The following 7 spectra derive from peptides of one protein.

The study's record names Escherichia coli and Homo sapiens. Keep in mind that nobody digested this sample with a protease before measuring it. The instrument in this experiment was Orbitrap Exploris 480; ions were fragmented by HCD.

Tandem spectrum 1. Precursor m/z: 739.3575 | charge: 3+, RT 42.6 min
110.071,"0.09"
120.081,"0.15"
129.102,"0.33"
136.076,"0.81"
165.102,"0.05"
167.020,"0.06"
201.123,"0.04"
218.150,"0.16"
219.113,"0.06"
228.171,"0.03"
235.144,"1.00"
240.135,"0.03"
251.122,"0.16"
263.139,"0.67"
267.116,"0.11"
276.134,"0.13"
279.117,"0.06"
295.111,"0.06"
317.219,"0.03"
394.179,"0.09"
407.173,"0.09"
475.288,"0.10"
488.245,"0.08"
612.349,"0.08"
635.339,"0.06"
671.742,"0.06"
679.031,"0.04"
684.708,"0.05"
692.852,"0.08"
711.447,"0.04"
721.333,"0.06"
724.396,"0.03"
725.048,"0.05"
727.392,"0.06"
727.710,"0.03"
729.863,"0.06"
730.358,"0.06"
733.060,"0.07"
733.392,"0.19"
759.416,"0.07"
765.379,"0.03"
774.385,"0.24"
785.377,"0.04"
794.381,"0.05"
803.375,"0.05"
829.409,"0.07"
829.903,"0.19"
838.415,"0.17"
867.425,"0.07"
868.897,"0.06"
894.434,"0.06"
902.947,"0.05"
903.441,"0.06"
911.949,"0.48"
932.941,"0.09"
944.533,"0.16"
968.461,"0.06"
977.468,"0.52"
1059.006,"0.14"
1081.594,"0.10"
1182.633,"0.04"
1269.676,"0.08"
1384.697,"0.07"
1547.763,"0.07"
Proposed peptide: VYMFQYDSTHGKFHGTVKA (confidence 99%)
Ion assignments: Imm-H (110.071), Imm-F (120.081), Imm-Y (136.076), y2-NH3 (201.123), y2 (218.150), internal VK (228.171), a2 (235.144), internal MF-CO (251.122), b2 (263.139), internal YM-CO (267.116), internal FQ (276.134), internal MF (279.117), internal YM (295.111), y3 (317.219), b3 (394.179), internal MFQ (407.173), y5 (475.288), y6 (612.349), y12++ (635.339), y13++ (692.852), y7 (759.416), y14-H2O++ (765.379), y14++ (774.385), y15-H2O++ (829.409), y15-NH3++ (829.903), y15++ (838.415), y16-H2O++ (902.947), y16-NH3++ (903.441), y16++ (911.949), y9 (944.533), y17-H2O++ (968.461), y17++ (977.468), y18++ (1059.006), y10 (1081.594), y11 (1182.633), y12 (1269.676), y13 (1384.697), y14 (1547.763)

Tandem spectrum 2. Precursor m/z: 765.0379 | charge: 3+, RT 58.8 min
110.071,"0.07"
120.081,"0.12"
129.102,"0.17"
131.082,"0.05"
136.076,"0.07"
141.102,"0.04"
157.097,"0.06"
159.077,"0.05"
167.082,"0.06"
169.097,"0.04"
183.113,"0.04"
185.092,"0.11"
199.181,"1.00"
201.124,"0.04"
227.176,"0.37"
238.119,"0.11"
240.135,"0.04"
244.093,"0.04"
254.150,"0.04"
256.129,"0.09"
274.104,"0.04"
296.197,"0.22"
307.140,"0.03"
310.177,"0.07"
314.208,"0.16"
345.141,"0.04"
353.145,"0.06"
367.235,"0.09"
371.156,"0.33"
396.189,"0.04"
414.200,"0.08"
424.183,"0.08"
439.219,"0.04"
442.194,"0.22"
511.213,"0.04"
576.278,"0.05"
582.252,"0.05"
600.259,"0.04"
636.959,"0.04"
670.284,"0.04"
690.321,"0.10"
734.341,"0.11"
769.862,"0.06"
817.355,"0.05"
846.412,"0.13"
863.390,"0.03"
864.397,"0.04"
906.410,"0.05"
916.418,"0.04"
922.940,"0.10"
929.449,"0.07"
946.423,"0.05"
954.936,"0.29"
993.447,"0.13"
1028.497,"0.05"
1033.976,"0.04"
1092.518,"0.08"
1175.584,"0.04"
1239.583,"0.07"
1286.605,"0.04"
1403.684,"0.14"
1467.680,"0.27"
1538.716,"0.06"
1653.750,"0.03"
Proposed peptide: IISAPSADAPMFVM(ox)GVNHEKY (confidence 99%)
Ion assignments: Imm-H (110.071), Imm-F (120.081), internal GV-CO (129.102), internal SA-CO (131.082), Imm-Y (136.076), internal AP-CO (141.102), internal GV (157.097), internal SA (159.077), internal PS-H2O (167.082), internal AP (169.097), internal IS-H2O (183.113), internal PS (185.092), a2 (199.181), internal IS (201.124), b2 (227.176), internal SAP-H2O (238.119), internal SAP (256.129), internal SAD (274.104), b3-H2O (296.197), y2 (310.177), b3 (314.208), internal SADA (345.141), b4-H2O (367.235), internal PSAD (371.156), y3 (439.219), internal PSADA (442.194), y4 (576.278), y5 (690.321), y12++ (734.341), y13++ (769.862), y7 (846.412), y16++ (906.410), y17-CH4SO++ (922.940), y8-CH4SO (929.449), y17-NH3++ (946.423), y17++ (954.936), y8 (993.447), y19++ (1033.976), y9 (1092.518), y10-CH4SO (1175.584), y10 (1239.583), y12-CH4SO (1403.684), y12 (1467.680), y13 (1538.716), y14 (1653.750)

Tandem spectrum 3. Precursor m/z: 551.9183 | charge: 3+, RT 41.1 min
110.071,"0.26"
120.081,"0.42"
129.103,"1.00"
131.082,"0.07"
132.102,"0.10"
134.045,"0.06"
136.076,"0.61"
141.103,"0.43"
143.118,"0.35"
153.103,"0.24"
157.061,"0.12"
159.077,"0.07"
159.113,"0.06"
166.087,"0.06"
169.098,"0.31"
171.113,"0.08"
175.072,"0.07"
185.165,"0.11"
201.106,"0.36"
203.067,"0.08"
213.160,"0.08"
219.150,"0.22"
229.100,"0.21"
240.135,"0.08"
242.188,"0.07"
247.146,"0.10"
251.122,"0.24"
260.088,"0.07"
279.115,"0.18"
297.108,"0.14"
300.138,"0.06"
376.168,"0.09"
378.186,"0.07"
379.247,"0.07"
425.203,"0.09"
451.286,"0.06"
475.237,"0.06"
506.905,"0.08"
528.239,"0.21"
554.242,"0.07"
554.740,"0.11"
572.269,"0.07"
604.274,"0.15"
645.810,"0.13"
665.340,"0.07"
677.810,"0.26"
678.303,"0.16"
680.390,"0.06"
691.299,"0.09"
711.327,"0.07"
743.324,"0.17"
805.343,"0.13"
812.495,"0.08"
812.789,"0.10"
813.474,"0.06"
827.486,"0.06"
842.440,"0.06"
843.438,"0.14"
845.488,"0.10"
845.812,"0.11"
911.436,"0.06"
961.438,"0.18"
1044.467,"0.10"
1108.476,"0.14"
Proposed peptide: APMFVM(ox)GVNHEKYD (confidence 99%)
Ion assignments: Imm-H (110.071), Imm-F (120.081), y1 (134.045), Imm-Y (136.076), a2 (141.103), b2 (169.098), y2 (297.108), b3 (300.138), internal PMF (376.168), internal MFV (378.186), y3 (425.203), internal PMFV (475.237), y13+++ (528.239), y4 (554.242), y9++ (554.740), y10++ (604.274), y11-CH4SO++ (645.810), y11++ (677.810), y5 (691.299), y12-CH4SO++ (711.327), y12++ (743.324), y6 (805.343), y8 (961.438), y9-CH4SO (1044.467), y9 (1108.476)

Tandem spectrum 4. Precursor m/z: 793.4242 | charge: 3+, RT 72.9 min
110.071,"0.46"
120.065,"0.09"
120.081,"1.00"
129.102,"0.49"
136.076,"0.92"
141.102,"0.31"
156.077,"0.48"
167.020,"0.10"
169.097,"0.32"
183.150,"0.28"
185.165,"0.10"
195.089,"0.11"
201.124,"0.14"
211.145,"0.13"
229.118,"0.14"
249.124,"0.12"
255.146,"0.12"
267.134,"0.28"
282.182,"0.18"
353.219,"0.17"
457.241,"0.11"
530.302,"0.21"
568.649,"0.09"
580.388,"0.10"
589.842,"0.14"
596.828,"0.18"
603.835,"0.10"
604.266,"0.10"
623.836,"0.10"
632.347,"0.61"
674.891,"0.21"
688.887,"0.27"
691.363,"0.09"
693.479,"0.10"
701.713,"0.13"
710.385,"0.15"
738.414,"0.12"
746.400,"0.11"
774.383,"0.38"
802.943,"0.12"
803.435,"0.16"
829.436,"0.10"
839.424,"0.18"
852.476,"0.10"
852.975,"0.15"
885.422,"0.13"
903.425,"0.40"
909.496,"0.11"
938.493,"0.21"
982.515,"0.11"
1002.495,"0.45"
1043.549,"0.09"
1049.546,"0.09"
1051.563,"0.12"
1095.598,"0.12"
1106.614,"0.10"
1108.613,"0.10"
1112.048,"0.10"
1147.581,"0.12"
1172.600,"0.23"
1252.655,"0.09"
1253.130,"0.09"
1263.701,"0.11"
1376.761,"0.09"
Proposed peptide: APLAKVIHDNFGIVEGLM(ox)TTVH (confidence 99%)
Ion assignments: Imm-H (110.071), Imm-F (120.081), a2 (141.102), y1 (156.077), b2 (169.097), internal PL-CO (183.150), internal TV (201.124), internal PL (211.145), internal VE (229.118), y2 (255.146), b3 (282.182), b4 (353.219), y4 (457.241), b10++ (530.302), b6 (580.388), b11++ (603.835), b12-NH3++ (623.836), b12++ (632.347), b13++ (688.887), y7-CH4SO (710.385), y7 (774.383), b15++ (802.943), y8-CH4SO (839.424), y8-H2O (885.422), y8 (903.425), y9-CH4SO (938.493), y9 (1002.495), y11 (1172.600), b13 (1376.761)

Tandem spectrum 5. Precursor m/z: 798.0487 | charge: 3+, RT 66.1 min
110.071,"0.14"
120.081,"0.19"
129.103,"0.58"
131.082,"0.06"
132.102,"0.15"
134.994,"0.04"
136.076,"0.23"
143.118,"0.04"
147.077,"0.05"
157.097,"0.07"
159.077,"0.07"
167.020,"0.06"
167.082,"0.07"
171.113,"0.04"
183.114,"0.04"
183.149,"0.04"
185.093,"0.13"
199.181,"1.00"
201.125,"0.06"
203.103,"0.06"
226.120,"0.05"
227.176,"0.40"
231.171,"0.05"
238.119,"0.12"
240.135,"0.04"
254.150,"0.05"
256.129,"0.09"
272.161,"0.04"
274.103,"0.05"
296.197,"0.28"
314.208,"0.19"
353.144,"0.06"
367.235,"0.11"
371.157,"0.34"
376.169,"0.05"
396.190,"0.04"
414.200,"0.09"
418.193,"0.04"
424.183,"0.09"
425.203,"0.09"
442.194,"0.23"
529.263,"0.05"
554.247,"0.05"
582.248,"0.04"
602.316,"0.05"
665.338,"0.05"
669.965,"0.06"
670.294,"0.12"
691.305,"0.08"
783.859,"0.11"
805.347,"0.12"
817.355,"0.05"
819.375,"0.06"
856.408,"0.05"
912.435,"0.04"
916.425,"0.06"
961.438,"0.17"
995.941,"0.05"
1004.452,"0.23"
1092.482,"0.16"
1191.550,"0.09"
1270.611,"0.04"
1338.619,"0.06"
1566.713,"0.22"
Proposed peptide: IISAPSADAPMFVMGVNHEKYD (confidence 99%)
Ion assignments: Imm-H (110.071), Imm-F (120.081), internal GV-CO (129.103), internal SA-CO (131.082), Imm-Y (136.076), internal GV (157.097), internal SA (159.077), internal PS-H2O (167.082), internal IS-H2O (183.114), internal PS (185.093), a2 (199.181), internal IS (201.125), b2 (227.176), internal SAP-H2O (238.119), internal ISA-H2O (254.150), internal SAP (256.129), internal ISA (272.161), internal SAD (274.103), b3-H2O (296.197), b3 (314.208), b4-H2O (367.235), internal PSAD (371.157), internal PMF (376.169), y3 (425.203), internal PSADA (442.194), y4 (554.247), y5 (691.305), y13++ (783.859), y6 (805.347), y14++ (819.375), y8 (961.438), y18-NH3++ (995.941), y18++ (1004.452), y9 (1092.482), y10 (1191.550), y11 (1338.619), y13 (1566.713)

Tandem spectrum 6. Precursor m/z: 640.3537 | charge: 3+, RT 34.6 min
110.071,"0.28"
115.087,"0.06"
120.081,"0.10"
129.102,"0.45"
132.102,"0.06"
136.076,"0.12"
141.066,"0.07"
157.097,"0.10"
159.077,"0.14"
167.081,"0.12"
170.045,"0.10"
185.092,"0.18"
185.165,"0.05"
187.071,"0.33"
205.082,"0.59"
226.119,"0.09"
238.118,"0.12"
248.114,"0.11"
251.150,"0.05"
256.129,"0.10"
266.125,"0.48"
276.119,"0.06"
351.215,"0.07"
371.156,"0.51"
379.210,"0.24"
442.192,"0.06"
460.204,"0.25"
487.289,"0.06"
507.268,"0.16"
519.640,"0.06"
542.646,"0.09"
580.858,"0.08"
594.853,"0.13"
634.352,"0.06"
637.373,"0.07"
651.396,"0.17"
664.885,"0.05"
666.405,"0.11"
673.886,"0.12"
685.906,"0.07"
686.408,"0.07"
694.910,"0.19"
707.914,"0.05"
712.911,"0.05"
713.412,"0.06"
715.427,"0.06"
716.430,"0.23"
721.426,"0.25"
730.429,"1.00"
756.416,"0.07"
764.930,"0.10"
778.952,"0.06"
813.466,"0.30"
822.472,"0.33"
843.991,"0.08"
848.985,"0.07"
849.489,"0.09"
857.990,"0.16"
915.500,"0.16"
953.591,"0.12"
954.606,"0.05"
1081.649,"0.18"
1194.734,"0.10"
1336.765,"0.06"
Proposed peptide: GAHLQGGAKRVIISAPSADA (confidence 99%)
Ion assignments: Imm-H (110.071), internal SA-H2O (141.066), internal PS-CO (157.097), internal SA (159.077), internal PS-H2O (167.081), internal PS (185.092), y2-H2O (187.071), y2 (205.082), internal SAP-H2O (238.118), b3-H2O (248.114), internal HL (251.150), internal SAP (256.129), b3 (266.125), y3 (276.119), a4 (351.215), internal PSAD (371.156), b4 (379.210), y5-H2O (442.192), y5 (460.204), b5 (507.268), b12++ (594.853), precursor-H2O+++ (634.352), b13++ (651.396), b14-H2O++ (685.906), b14-H2O++ 13C (686.408), b14++ (694.910), b15-H2O++ (721.426), b15++ (730.429), b16++ (778.952), b17-H2O++ (813.466), b17++ (822.472), b18-H2O++ (848.985), b18-H2O++ 13C (849.489), b18++ (857.990), b19++ (915.500)

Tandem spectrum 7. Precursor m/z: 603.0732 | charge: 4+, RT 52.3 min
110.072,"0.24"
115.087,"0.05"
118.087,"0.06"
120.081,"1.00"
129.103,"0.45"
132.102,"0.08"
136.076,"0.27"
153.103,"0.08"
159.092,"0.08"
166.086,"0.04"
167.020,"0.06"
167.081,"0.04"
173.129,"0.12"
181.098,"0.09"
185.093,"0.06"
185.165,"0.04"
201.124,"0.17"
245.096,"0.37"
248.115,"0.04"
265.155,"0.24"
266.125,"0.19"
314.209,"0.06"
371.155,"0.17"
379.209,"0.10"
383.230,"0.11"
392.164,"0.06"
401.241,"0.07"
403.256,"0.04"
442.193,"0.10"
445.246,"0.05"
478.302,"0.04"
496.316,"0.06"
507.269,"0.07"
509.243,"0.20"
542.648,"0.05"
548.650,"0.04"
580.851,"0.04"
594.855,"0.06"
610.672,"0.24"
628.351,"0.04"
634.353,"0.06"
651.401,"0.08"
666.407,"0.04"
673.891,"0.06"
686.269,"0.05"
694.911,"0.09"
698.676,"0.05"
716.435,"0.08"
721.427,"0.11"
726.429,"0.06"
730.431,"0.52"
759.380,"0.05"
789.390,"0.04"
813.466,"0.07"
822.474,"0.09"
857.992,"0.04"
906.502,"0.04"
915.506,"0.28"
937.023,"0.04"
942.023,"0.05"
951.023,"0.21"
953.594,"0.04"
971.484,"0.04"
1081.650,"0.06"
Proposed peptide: GAHLQGGAKRVIISAPSADAPM(ox)FV (confidence 99%)
Ion assignments: Imm-H (110.072), y1 (118.087), Imm-F (120.081), internal PS-H2O (167.081), internal IS-CO (173.129), internal PS (185.093), internal IS (201.124), internal PM(ox) (245.096), b3-H2O (248.115), y2 (265.155), b3 (266.125), internal IIS (314.209), internal PSAD (371.155), b4 (379.209), internal PM(ox)F (392.164), internal PSADA (442.193), y4-CH4SO (445.246), b5 (507.269), y4 (509.243), b17+++ (548.650), b12++ (594.855), b19+++ (610.672), b20+++ (634.353), b13++ (651.401), b14++ (694.911), b15-H2O++ (721.427), b15++ (730.431), b17-H2O++ (813.466), b17++ (822.474), b18++ (857.992), b19-H2O++ (906.502), b19++ (915.506), b20-H2O++ (942.023), b20++ (951.023)

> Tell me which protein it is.
Glyceraldehyde-3-phosphate dehydrogenase (GAPDH, P04406, Homo sapiens).

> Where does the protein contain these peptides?
VYMFQYDSTHGKFHGTVKA (44-62), GAHLQGGAKRVIISAPSADA (109-128), GAHLQGGAKRVIISAPSADAPMFV (109-132), IISAPSADAPMFVMGVNHEKY (120-140), IISAPSADAPMFVMGVNHEKYD (120-141), APMFVMGVNHEKYD (128-141), APLAKVIHDNFGIVEGLMTTVH (158-179).

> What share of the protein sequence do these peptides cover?
Of the 335 residues in the protein, the peptides cover 74, or 22%.